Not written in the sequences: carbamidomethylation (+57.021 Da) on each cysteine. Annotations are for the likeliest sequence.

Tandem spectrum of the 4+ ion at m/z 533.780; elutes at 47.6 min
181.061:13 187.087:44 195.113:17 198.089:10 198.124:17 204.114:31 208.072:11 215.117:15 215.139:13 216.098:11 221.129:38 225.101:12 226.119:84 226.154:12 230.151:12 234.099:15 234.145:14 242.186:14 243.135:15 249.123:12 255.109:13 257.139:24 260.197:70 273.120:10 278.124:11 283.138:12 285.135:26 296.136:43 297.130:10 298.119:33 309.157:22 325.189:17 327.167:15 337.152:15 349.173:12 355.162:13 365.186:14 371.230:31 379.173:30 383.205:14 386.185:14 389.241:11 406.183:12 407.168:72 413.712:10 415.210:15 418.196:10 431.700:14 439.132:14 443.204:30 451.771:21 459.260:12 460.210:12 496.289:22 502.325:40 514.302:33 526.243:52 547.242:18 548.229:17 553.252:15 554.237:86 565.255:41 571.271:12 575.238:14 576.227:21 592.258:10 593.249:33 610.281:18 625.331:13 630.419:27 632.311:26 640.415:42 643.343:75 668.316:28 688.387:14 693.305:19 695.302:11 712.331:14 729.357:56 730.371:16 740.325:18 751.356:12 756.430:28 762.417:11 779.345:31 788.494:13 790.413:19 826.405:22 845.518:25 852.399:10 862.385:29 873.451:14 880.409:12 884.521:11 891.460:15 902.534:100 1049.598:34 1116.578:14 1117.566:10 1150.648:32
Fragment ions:
mz,ion
260.197,y2+ +IK
389.241,y3+ +E
502.325,y4+ +L
630.419,y5+ +K
788.494,y7+ +GT
845.518,y8+ +G
902.534,y9+ +G
451.771,y9++
1049.598,y10+ +F
1150.648,y11+ +T
688.387,y13++ +PQ
459.260,y13+++
610.281,b5+
379.173,b6++ +F
242.186,y2-H2O+
371.230,y3-H2O+
884.521,y9-H2O+
298.119,b2-NH3+
592.258,b5-H2O+
593.249,b5-NH3+
740.325,b6-NH3+
198.089,int. GGT-H2O
216.098,int. GGT
273.120,int. GGGT
278.124,int. GTH-H2O
296.136,int. GTH
309.157,int. PQT-H2O
327.167,int. PQT
386.185,int. THF
443.204,int. GTHF
Top candidate: WQGTHFPQTFGGGTKLEIK
Reliability: firm, 99%
Lower-ranked matches: none found
PTMs: none; Elemental formula: C99H146N26O27; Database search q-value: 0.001; Precursor neutral mass: 2131.091 Da; Order not fixed by the main ion series: W1-H5, P7-Q8, G13-T14, I18-K19

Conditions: The sample was digested using trypsin. MS instrument: Q Exactive | fragmentation: HCD.